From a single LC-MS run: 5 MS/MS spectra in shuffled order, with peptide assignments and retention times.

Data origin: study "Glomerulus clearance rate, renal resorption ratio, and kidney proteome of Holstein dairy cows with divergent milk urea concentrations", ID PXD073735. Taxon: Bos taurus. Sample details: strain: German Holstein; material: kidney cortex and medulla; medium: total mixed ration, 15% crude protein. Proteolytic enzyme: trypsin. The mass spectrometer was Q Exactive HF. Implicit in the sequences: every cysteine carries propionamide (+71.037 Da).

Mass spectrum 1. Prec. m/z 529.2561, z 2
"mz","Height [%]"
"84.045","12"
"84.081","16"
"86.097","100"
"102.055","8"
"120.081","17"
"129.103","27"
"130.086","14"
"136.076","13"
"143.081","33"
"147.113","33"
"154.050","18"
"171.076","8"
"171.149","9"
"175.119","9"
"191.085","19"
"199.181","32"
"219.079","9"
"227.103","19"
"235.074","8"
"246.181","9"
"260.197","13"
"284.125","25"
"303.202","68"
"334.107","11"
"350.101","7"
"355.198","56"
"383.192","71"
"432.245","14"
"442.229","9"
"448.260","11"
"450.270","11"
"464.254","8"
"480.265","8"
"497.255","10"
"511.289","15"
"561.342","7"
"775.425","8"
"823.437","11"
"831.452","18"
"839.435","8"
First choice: SM(ox)DFIGMIK (95%); else SMDFIGM(ox)IK (5%)
The site of the modification is ambiguous.
What each peak is for the leading candidate:
147.113 → y1
260.197 → y2
448.260 → y4
561.342 → y5
823.437 → y7
235.074 → b2
350.101 → b3
129.103 → y1-H2O
130.086 → y1-NH3
171.076 → b2-CH4SO
497.255 → precursor-CH4SO²⁺
84.081 → Imm-K-NH3
86.097 → Imm-L/I
120.081 → Imm-F
RT (min): 60.3

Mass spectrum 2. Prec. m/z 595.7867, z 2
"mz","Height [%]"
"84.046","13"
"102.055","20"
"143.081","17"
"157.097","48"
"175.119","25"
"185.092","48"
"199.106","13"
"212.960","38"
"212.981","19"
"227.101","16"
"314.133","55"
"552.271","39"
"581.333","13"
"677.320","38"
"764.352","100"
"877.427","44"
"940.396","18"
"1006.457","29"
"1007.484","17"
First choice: SPELSSSQAER (99%)
What each peak is:
175.119 → y1
677.320 → y6
764.352 → y7
877.427 → y8
552.271 → y10²⁺
185.092 → b2
314.133 → b3
157.097 → a2
199.106 → internal-PE-CO
227.101 → internal-PE
84.046 → Imm-E-H2O
102.055 → Imm-E
RT (min): 18.5

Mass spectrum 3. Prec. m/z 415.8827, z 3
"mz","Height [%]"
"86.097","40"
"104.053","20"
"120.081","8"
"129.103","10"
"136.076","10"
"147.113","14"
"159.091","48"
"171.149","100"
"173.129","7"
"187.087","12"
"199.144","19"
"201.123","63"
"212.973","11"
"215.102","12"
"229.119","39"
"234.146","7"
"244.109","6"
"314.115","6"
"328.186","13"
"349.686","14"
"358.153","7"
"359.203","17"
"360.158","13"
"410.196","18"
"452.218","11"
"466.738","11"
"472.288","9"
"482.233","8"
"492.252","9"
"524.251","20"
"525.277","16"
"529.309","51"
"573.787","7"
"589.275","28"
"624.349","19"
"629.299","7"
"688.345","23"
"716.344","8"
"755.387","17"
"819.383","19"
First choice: VVDLMVHM(ox)ASK (99%)
What each peak is:
147.113 → y1
234.146 → y2
452.218 → y4
589.275 → y5
688.345 → y6
819.383 → y7
410.196 → y7²⁺
466.738 → y8²⁺
524.251 → y9²⁺
573.787 → y10²⁺
199.144 → b2
129.103 → y1-H2O
525.277 → y5-CH4SO
624.349 → y6-CH4SO
755.387 → y7-CH4SO
492.252 → y9-CH4SO²⁺
171.149 → a2
201.123 → internal-DL-CO
215.102 → internal-VD
229.119 → internal-DL
328.186 → internal-VDL
360.158 → internal-DLM
86.097 → Imm-L/I
104.053 → Imm-M
Likely interfering peptide: GGWGISPR [z=2] - b4 358.153, y3 359.203, y4 472.288, y5 529.309
RT (min): 37.9

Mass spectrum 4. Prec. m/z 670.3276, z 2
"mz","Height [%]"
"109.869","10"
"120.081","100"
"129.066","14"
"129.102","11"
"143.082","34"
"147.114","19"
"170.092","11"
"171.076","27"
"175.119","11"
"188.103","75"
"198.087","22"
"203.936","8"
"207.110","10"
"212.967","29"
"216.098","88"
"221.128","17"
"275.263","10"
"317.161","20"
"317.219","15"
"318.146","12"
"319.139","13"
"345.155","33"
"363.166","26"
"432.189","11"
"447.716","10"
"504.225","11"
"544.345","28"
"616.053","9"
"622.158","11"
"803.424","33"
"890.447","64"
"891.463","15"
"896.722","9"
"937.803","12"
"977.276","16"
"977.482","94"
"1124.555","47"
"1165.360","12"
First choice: NTFSSGSDLNAVK (99%)
What each peak is:
147.114 → y1
317.219 → y3
544.345 → y5
803.424 → y8
890.447 → y9
977.482 → y10
1124.555 → y11
216.098 → b2
363.166 → b3
129.102 → y1-H2O
198.087 → b2-H2O
345.155 → b3-H2O
432.189 → b4-H2O
188.103 → a2
120.081 → Imm-F
RT (min): 36.3

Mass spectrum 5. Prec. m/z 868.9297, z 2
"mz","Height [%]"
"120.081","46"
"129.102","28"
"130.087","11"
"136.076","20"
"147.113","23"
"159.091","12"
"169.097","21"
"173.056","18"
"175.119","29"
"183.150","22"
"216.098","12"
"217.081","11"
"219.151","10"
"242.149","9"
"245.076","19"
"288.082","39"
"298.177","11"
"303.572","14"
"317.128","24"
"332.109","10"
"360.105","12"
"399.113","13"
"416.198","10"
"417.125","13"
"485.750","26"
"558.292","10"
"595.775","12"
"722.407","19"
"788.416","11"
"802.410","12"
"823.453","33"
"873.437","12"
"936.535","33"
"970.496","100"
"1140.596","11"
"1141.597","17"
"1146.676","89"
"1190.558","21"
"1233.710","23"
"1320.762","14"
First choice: DGDESSPILTSFEIVK (99%)
What each peak is:
147.113 → y1
722.407 → y6
823.453 → y7
936.535 → y8
1146.676 → y10
1233.710 → y11
173.056 → b2
288.082 → b3
417.125 → b4
129.102 → y1-H2O
130.087 → y1-NH3
802.410 → y15-H2O²⁺
399.113 → b4-H2O
217.081 → internal-ES
245.076 → internal-DE
298.177 → internal-SPI
332.109 → internal-DES
120.081 → Imm-F
RT (min): 81.2